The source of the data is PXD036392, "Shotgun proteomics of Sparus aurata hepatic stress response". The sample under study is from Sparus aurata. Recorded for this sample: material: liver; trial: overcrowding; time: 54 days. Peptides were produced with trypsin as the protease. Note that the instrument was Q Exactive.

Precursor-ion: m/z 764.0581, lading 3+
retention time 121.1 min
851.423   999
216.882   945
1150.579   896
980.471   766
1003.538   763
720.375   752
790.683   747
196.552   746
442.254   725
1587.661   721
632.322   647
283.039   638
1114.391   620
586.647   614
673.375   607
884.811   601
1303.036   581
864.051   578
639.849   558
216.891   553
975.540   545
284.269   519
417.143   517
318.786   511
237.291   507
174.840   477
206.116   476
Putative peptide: WRYPSLSLHGIEGAFAETGAK
ID confidence: possible
Next best: none in contention
Fragment assignments:
720.375 → b12 2+
851.423 → y9
975.540 → a8
980.471 → y10
1003.538 → b8
1150.579 → y12